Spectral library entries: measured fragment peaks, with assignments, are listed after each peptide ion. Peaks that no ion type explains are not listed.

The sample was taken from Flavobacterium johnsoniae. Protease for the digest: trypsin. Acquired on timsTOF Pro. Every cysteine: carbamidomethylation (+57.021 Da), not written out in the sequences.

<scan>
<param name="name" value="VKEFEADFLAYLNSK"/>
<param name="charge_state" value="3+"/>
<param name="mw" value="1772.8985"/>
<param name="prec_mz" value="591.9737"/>
<msms>
<peak mz="348.19" intensity="14" assignment="y3"/>
<peak mz="461.27" intensity="32" assignment="y4"/>
<peak mz="475.22" intensity="4" assignment="b8-NH3++"/>
<peak mz="526.77" intensity="5" assignment="y9-H2O++"/>
<peak mz="534.25" intensity="8" assignment="int KEFE"/>
<peak mz="575.79" intensity="4" assignment="b10++"/>
<peak mz="624.34" intensity="39" assignment="y5"/>
<peak mz="695.37" intensity="100" assignment="y6"/>
<peak mz="704.35" intensity="11" assignment="b6"/>
<peak mz="808.45" intensity="9" assignment="y7"/>
<peak mz="819.39" intensity="16" assignment="b7"/>
<peak mz="887.46" intensity="4" assignment="parent++"/>
<peak mz="948.45" intensity="6" assignment="b8-H2O"/>
<peak mz="966.46" intensity="40" assignment="b8"/>
</msms>
</scan>
Conf.: high

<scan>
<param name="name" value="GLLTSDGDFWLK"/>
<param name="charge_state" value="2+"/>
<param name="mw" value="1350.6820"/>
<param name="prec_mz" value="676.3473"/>
<msms>
<peak mz="284.19" intensity="16" assignment="b3"/>
<peak mz="385.24" intensity="5" assignment="b4"/>
<peak mz="446.28" intensity="13" assignment="y3"/>
<peak mz="447.24" intensity="5" assignment="int FWL"/>
<peak mz="525.75" intensity="6" assignment="y9-H2O++"/>
<peak mz="534.75" intensity="7" assignment="y9++"/>
<peak mz="569.29" intensity="9" assignment="b6-H2O"/>
<peak mz="591.30" intensity="22" assignment="y10++"/>
<peak mz="593.34" intensity="16" assignment="y4"/>
<peak mz="626.32" intensity="6" assignment="b7-H2O"/>
<peak mz="638.83" intensity="5" assignment="y11-H2O++"/>
<peak mz="667.35" intensity="26" assignment="parent-H2O++"/>
<peak mz="667.84" intensity="33" assignment="parent-NH3++"/>
<peak mz="708.37" intensity="11" assignment="y5"/>
<peak mz="765.40" intensity="24" assignment="y6"/>
<peak mz="880.42" intensity="17" assignment="y7"/>
<peak mz="967.45" intensity="100" assignment="y8"/>
<peak mz="1050.49" intensity="9" assignment="y9-H2O"/>
<peak mz="1068.50" intensity="87" assignment="y9"/>
<peak mz="1163.57" intensity="25" assignment="y10-H2O"/>
<peak mz="1181.58" intensity="19" assignment="y10"/>
</msms>
</scan>
Conf.: high

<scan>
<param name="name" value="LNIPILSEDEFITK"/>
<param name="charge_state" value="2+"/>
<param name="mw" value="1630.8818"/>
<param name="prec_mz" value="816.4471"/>
<msms>
<peak mz="200.14" intensity="2" assignment="a2"/>
<peak mz="228.13" intensity="21" assignment="b2"/>
<peak mz="341.22" intensity="6" assignment="b3"/>
<peak mz="438.27" intensity="3" assignment="b4"/>
<peak mz="508.32" intensity="3" assignment="y4"/>
<peak mz="541.28" intensity="3" assignment="y9++"/>
<peak mz="664.43" intensity="2" assignment="b6"/>
<peak mz="752.38" intensity="3" assignment="y6"/>
<peak mz="807.95" intensity="2" assignment="parent-NH3++"/>
<peak mz="881.42" intensity="8" assignment="y7"/>
<peak mz="968.46" intensity="19" assignment="y8"/>
<peak mz="1081.54" intensity="10" assignment="y9"/>
<peak mz="1194.63" intensity="6" assignment="y10"/>
<peak mz="1291.68" intensity="100" assignment="y11"/>
<peak mz="1404.76" intensity="19" assignment="y12"/>
</msms>
</scan>
Conf.: high